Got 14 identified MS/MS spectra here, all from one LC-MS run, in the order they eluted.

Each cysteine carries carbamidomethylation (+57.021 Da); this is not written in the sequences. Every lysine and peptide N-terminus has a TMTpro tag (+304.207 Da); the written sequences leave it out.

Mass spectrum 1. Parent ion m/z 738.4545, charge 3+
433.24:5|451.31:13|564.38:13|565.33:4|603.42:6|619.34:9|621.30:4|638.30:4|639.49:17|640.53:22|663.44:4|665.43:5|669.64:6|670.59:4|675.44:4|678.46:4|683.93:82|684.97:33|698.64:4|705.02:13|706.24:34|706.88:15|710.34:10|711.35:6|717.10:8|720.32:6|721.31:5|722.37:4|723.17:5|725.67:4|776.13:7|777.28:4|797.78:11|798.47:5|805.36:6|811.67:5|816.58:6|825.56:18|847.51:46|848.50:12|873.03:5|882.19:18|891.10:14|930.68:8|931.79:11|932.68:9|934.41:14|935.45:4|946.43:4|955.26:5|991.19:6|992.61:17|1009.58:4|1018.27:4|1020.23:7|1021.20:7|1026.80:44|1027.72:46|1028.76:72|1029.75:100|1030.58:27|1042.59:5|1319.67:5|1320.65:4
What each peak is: y1 +K 451.31; y2 +L 564.38; y3 +V 663.44; y6^2+ +KPS 640.53; y7^2+ +E 705.02; y8^2+ +W 797.78; y10^2+ +SV 891.10; b3 +QSV 619.34; b4 +W 805.36; b5 +E 934.41; b6^2+ +K 683.93; b8^2+ +PS 776.13; b9^2+ +V 825.56; b10-18^2+ 873.03; y5 or y9^2+ 847.51; b10^2+ or y10-18^2+ 882.19; y2 M+1 565.33; b5 M+1 935.45
Best match: QSVWEKPSVLK
Estimated confidence: 0.99
Elemental formula: C84[13C]21H172N18[15N]6O26
Species: Homo sapiens
Order taken from the database: S2-V3, P7-S8

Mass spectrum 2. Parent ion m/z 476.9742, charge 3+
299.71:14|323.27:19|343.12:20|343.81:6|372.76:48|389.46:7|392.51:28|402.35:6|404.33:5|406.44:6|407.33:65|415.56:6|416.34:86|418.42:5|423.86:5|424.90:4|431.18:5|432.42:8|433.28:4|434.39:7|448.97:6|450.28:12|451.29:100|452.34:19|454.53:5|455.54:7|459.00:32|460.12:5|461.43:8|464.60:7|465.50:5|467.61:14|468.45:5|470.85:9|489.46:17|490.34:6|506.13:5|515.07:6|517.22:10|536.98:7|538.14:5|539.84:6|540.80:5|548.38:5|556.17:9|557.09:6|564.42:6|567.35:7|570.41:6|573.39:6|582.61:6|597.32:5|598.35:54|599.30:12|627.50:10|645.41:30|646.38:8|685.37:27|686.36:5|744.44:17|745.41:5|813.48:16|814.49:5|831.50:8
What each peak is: y1 +K 451.29; y2 +F 598.35; y2^2+ 299.71; y3 +S 685.37; y3^2+ 343.12; b1 +V 404.33; b2 +L 517.22; b3 +Q 645.41; b3^2+ 323.27; b4 +V 744.44; b4^2+ 372.76; b5 +S 831.50; b5^2+ 416.34; b5-18 813.48; b5-18^2+ 407.33; y1 M+1 452.34; y2 M+1 599.30; b3 M+1 646.38; y3 M+1 686.36; b4 M+1 745.41
Best match: VLQVSFK
Estimated confidence: 0.99
Elemental formula: C55[13C]14H115N11[15N]4O16
Order taken from the database: none

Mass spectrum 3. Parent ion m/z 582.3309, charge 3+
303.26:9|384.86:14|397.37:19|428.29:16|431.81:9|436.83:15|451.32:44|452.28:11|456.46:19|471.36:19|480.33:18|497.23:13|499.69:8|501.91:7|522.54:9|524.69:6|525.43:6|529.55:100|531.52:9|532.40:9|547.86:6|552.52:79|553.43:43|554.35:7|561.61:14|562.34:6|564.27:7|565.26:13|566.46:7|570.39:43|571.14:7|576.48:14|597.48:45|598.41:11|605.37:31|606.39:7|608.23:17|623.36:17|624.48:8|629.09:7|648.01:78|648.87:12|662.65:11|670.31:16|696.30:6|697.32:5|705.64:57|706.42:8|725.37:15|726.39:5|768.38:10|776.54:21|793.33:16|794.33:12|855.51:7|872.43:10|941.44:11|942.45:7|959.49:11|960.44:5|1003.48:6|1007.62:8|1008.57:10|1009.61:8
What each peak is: y1 +K 451.32; y2 +T 552.52; y3 +A 623.36; b2 +GY 525.43; b4 +SI 725.37; b5 +F 872.43; b5^2+ 436.83; b6 +S 959.49; b6^2+ 480.33; b8^2+ +YA 597.48; b9^2+ +T 648.01; y4-18 768.38; y5-18 855.51; y6-17 1003.48; y6-18^2+ 501.91; b6-18 941.44; b6-18^2+ 471.36; a2 497.23; precursor-18^3+ 576.48; y1 M+1 452.28; y3 M+1 624.48; b4 M+1 726.39; b6-18 M+1 942.45; b6 M+1 960.44
Best match: GYSIFSYATK
Estimated confidence: 0.99
Elemental formula: C70[13C]14H127N13[15N]4O22
Species: Homo sapiens
Order taken from the database: G1-Y2, S3-I4

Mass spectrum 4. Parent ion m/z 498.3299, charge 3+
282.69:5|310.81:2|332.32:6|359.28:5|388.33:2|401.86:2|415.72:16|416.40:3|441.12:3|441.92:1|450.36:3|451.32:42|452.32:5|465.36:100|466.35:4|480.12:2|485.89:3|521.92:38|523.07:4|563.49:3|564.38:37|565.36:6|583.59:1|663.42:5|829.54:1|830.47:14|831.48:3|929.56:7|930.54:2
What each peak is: y1 +K 451.32; y2 +I 564.38; y2^2+ 282.69; y3 +V 663.42; y3^2+ 332.32; y6^2+ +PPL 485.89; b4^2+ 359.28; b5 +L 830.47; b5^2+ 415.72; b6 +V 929.56; b6^2+ 465.36; y2 M+1 565.36; b5 M+1 831.48; b6 M+1 930.54
Best match: FAPPLVIK
Estimated confidence: 0.99
Elemental formula: C61[13C]14H123N11[15N]4O15
Species: Homo sapiens
Order taken from the database: F1-A2

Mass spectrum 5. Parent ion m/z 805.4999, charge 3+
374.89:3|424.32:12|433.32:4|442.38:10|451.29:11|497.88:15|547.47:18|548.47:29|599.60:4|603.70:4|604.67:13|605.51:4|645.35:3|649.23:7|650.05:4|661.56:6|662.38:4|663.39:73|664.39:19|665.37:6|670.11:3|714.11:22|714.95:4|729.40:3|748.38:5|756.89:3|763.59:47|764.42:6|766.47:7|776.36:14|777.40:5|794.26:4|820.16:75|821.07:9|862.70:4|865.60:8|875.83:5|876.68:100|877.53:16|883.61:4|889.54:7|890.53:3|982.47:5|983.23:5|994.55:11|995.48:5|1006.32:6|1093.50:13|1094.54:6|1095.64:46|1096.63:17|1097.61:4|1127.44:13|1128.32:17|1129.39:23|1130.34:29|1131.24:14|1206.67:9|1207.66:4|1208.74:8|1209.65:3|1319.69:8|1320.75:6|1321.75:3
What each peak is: y1 +K 451.29; y3 +PD 663.39; y4 +L 776.36; y5 +L 889.54; b7^2+ 714.11; b8^2+ +V 763.59; b9^2+ +L 820.16; b10^2+ +L 876.68; b12^2+ +PD 982.47; y1-18 433.32; y3-18 645.35; y3 M+1 664.39; y4 M+1 777.40; y5 M+1 890.53
Best match: KVNFTVEVLLPDK
Estimated confidence: 0.99
Elemental formula: C94[13C]21H191N19[15N]6O29
Species: Homo sapiens
Order taken from the database: K1-E7, P11-D12

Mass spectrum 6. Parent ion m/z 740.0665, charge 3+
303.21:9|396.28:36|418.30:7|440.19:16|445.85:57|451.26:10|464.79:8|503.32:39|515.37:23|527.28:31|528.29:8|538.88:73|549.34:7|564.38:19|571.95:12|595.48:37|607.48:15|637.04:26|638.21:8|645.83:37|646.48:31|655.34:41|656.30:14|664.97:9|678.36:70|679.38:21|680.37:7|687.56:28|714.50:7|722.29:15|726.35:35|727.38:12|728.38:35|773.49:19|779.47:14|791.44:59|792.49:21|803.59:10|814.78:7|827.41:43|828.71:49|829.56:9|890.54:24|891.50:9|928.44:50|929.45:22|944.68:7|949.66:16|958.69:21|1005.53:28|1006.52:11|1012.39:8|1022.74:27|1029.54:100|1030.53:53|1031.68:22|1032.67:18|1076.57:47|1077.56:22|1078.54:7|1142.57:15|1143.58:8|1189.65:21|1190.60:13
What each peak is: y2 +QR 303.21; y3 +H 440.19; y4 +S 527.28; y5 +Q 655.34; y6 +A 726.35; y7 +T 827.41; y8 +T 928.44; y8^2+ 464.79; y9 +T 1029.54; y9^2+ 515.37; y10 +I 1142.57; y10^2+ 571.95; y11^2+ +A 607.48; y12^2+ +D 664.97; y13^2+ +V 714.50; b1 +I 418.30; b2 +M 549.34; b3 +E 678.36; b4 +I 791.44; b5 +V 890.54; b6 +D 1005.53; b7 +A 1076.57; b8 +I 1189.65; b8^2+ 595.48; b9^2+ +T 645.83; b15^2+ 958.69; b16^2+ +Q 1022.74; b9-18^2+ 637.04; b10-18^2+ 687.56; b15-18^2+ 949.66; b4-18 or b12-18^2+ 773.49; y4 M+1 528.29; y5 M+1 656.30; b3 M+1 679.38; y6 M+1 727.38; b4 M+1 792.49; b5 M+1 891.50; y8 M+1 929.45; b6 M+1 1006.52; y9 M+1 1030.53; b7 M+1 1077.56; y10 M+1 1143.58; b8 M+1 1190.60
Best match: IMEIVDAITTTAQSHQR
Estimated confidence: 0.99
Elemental formula: C88[13C]7H161N25[15N]2O31S
Species: Homo sapiens
Order taken from the database: none

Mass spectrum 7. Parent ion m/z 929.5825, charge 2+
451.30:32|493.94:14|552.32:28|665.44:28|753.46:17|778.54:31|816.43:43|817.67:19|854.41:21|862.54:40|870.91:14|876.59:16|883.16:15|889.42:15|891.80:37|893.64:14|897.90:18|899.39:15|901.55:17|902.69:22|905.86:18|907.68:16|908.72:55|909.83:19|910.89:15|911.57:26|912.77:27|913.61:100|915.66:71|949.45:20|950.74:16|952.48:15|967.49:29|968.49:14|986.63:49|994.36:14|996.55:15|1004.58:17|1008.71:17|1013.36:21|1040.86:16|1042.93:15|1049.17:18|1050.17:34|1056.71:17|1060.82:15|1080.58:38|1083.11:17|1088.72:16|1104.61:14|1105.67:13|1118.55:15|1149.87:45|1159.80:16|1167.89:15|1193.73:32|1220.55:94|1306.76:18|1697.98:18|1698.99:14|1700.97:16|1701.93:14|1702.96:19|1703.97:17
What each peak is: y1 +K 451.30; y2 +T 552.32; y3 +L 665.44; y4 +L 778.54; y5 +I 891.80; y6 +I 1004.58; b4 753.46; b5 +T 854.41; b6 +I 967.49; b7 +I 1080.58; b8 +L 1193.73; b9 +L 1306.76; y7-17 1088.72; b6-18 949.45; b6 M+1 968.49
Best match: TAFETIILLTK
Estimated confidence: 0.99
Elemental formula: C75[13C]14H150N14[15N]4O23
Species: Homo sapiens
Order taken from the database: T1-E4

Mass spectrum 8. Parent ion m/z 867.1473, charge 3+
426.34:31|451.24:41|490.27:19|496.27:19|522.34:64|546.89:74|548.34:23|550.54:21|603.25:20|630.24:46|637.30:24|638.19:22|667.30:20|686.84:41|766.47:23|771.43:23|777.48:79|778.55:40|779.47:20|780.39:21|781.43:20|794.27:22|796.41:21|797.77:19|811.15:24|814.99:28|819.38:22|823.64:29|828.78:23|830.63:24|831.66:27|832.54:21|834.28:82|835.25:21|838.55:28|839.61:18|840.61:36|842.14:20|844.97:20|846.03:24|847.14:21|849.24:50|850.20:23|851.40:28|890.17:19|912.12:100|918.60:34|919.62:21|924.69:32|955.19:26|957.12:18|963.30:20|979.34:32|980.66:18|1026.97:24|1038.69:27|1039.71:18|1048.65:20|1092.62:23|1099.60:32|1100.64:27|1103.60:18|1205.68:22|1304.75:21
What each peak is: y4 496.27; y7 +PAI 777.48; y8 +F 924.69; y9 +N 1038.69; y14^2+ 811.15; b3 +CMA 667.30; b4 +L 780.39; b5 +A 851.40; b6 +Q 979.34; b7 +L 1092.62; b8 +L 1205.68; b9 +V 1304.75; b12^2+ +EQN 838.55; b13^2+ +F 912.12; y7 M+1 778.55; y9 M+1 1039.71
Best match: CMALAQLLVEQNFPAIAIHR
Estimated confidence: 0.90
Elemental formula: C110[13C]7H192N30[15N]2O30S2
Species: Homo sapiens
Order taken from the database: C1-A3, E10-Q11, P14-I16, A17-R20

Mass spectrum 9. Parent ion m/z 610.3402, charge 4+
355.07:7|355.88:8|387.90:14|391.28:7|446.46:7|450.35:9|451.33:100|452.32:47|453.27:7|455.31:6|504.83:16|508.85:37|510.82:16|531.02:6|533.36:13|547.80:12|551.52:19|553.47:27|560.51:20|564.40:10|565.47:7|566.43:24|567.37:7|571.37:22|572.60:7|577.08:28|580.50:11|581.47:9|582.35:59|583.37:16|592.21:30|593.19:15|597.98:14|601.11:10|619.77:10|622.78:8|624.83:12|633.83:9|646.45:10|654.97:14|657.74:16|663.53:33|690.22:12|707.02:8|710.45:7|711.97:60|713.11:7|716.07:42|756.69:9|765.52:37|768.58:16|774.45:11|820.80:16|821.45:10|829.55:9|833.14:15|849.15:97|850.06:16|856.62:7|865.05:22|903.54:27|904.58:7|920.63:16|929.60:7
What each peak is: y1 +K 451.33; y2 +M 582.35; y3 +Q 710.45; y3^2+ 355.88; y4^2+ +A 391.28; y5^2+ +Q 455.31; y7^2+ +WV 597.98; y8^2+ +N 654.97; y9^2+ +N 711.97; y10^2+ +I 768.58; y11^2+ +E 833.14; b2 +LD 533.36; b3 +L 646.45; b4 +Q 774.45; b5 +E 903.54; b8^2+ +INN 622.78; b9^2+ +W 716.07; b10^2+ +V 765.52; b11^2+ +Q 829.55; b12^2+ +A 865.05; y2-18 564.40; b9-18^2+ 707.02; y2 M+1 583.37; b5 M+1 904.58
Best match: LDLQEINNWVQAQMK
Estimated confidence: 0.99
Elemental formula: C96[13C]14H178N24[15N]4O31S
Species: Homo sapiens
Order taken from the database: L1-D2

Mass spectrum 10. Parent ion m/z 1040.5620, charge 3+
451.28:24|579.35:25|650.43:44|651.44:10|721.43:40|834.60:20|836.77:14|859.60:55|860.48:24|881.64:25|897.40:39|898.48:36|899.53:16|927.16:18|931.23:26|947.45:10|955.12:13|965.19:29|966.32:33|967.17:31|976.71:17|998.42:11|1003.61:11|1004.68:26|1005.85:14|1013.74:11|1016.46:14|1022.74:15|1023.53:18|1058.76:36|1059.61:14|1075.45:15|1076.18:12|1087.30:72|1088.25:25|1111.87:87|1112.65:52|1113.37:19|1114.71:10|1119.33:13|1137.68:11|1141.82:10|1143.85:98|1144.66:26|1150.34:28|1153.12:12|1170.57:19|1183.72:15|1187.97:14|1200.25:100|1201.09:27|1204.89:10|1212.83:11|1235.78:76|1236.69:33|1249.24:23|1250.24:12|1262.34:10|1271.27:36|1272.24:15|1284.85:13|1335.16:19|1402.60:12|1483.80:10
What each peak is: y1 +K 451.28; y2 +Q 579.35; y3 +A 650.43; y4 +A 721.43; y5 +L 834.60; y6 +L 947.45; y7 +G 1004.68; y8 +A 1075.45; b13^2+ 881.64; b14^2+ +V 931.23; b15^2+ +A 966.32; b17^2+ +LA 1058.76; b18^2+ +G 1087.30; b19^2+ +L 1143.85; b20^2+ +L 1200.25; b21^2+ +A 1235.78; b22^2+ +A 1271.27; b23^2+ +Q 1335.16; b22-18^2+ 1262.34; y3 M+1 651.44; y7 M+1 1005.85
Best match: YCTFNDDIQGTAAVALAGLLAAQK
Estimated confidence: 0.90
Elemental formula: C126[13C]14H225N31[15N]4O42S
Species: Homo sapiens
Order taken from the database: Y1-A13

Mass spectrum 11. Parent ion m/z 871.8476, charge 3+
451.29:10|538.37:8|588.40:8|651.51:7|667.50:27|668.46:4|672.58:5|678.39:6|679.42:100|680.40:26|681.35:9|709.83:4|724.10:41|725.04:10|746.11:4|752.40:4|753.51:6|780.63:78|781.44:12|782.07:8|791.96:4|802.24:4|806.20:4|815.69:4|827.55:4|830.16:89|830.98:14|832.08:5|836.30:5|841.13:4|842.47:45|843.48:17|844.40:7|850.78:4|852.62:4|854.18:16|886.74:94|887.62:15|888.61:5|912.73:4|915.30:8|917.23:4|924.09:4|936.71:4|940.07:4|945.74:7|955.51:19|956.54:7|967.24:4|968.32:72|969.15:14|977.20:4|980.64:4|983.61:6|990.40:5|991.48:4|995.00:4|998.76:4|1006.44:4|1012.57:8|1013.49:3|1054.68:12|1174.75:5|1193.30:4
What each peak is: y1 +K 451.29; y3 +PM 679.42; y4 +Y 842.47; y5 +I 955.51; y6 +V 1054.68; b3 +GII 588.40; b11^2+ 724.10; b12^2+ +I 780.63; b13^2+ +V 830.16; b14^2+ +I 886.74; b15^2+ +Y 968.32; b10^2+ or b4-18 667.50; y3 M+1 680.40; y4 M+1 843.48; y5 M+1 956.54
Best match: GIIPTEFGDVLIVIYPMK
Estimated confidence: 0.90
Elemental formula: C112[13C]14H203N21[15N]4O31S
Species: Homo sapiens
Order taken from the database: G1-I3, P4-L11, P16-M17

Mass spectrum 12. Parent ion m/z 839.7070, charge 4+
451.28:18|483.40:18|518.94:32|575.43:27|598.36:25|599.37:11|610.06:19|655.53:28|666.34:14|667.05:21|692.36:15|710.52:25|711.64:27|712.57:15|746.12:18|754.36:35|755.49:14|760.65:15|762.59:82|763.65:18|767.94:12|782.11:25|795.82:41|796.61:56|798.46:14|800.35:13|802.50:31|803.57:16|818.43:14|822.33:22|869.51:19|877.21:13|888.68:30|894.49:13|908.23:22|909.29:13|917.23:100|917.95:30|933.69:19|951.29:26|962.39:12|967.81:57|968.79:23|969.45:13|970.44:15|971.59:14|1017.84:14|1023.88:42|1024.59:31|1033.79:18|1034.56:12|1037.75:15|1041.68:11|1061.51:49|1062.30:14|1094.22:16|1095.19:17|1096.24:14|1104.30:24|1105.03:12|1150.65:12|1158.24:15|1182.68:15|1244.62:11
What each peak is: y6 754.36; y7 +D 869.51; y8 +T 970.44; y9 +A 1041.68; y12^2+ +HLQ 710.52; y13^2+ +A 746.12; y16^2+ +DGL 888.68; y17^2+ +G 917.23; y18^2+ +T 967.81; y19^2+ +L 1023.88; y20^2+ +C 1104.30; b7^2+ 518.94; b11^2+ 762.59; b14^2+ +GDG 877.21; b15^2+ +L 933.69; b17^2+ +AH 1037.75; b18^2+ +L 1094.22; b19^2+ +Q 1158.24; b4-18 or b9^2+ 655.53; b5 or y14^2+ 802.50; y6 M+1 755.49
Best match: ALALEYALCLTGDGLAHLQATDPQQLLR
Estimated confidence: 0.99
Elemental formula: C142[13C]7H244N38[15N]2O45S
Species: Homo sapiens
Order taken from the database: A1-A7, D13-G14, P23-R28

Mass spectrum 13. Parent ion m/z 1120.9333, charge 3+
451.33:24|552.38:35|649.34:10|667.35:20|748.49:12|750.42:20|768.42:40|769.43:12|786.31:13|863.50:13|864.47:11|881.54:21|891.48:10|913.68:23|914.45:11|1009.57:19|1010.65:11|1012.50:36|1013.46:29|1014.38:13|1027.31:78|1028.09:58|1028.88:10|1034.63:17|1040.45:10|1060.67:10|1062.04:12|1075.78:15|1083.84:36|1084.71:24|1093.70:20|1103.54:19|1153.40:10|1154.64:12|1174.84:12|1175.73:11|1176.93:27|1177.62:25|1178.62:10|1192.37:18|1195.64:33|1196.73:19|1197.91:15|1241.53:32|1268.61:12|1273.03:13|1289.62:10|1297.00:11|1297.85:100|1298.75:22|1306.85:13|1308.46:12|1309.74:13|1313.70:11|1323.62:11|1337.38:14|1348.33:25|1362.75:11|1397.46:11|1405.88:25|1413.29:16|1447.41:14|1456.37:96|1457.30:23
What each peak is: y1 +K 451.33; y2 +T 552.38; y3 +D 667.35; y4 +T 768.42; y5 +L 881.54; y6 +Q 1009.57; y7 +W 1195.64; b4 786.31; b6 +PE 1012.50; b9 +PGF 1313.70; b14^2+ 913.68; b16^2+ +NL 1027.31; b17^2+ +I 1083.84; b18^2+ +W 1176.93; y3-18 649.34; y4-18 750.42; y5-18 863.50; y7-18 1177.62; y4 M+1 769.43; y6 M+1 1010.65; b6 M+1 1013.46; y7 M+1 1196.73
Best match: CSFSPEPGFSLAQLNLIWQLTDTK
Estimated confidence: 0.90
Elemental formula: C141[13C]14H240N32[15N]4O44S
Species: Homo sapiens
Order taken from the database: C1-S4, P5-E6, P7-F9, S10-L14, N15-L16

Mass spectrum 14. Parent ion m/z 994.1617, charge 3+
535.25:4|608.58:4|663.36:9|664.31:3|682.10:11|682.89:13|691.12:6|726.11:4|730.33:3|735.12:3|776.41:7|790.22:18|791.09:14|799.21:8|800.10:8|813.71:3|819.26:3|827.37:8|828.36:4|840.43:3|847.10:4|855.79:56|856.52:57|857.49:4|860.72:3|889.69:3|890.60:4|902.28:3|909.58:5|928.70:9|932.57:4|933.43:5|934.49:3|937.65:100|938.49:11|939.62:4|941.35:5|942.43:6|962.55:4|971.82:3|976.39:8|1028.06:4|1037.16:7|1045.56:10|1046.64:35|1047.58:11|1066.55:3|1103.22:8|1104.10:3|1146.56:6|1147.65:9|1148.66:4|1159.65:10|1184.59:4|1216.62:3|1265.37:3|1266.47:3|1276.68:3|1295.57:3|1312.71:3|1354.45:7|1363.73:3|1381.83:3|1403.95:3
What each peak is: y4 535.25; y5 +Q 663.36; y6 +I 776.41; y9 +QEI 1146.56; b4 827.37; b7 +PLF 1184.59; b8 +Q 1312.71; b14^2+ 1046.64; b16^2+ +II 1159.65; y5 M+1 664.31; b4 M+1 828.36
Best match: SCFQPLFQFEDMQEIIQNFVR
Estimated confidence: 0.90
Elemental formula: C129[13C]7H203N31[15N]2O38S2
Species: Homo sapiens
Order taken from the database: S1-Q4, P5-F7, F9-M12, Q13-E14, N18-R21

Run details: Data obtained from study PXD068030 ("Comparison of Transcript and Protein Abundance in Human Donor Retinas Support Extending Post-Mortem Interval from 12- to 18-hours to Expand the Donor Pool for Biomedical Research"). The sample is from Homo sapiens. Sample details: material: retina (macular punch inferior to fovea); mixed in multiplex: post-mortem interval 12 h and 18 h, 7 donors; fraction: high pH fraction 35% acetonitrile. Digested with trypsin. Mass spectrometer: Orbitrap Eclipse. Fragmentation method: CID. Fragments were measured at unit resolution, so match them within 0.5 m/z.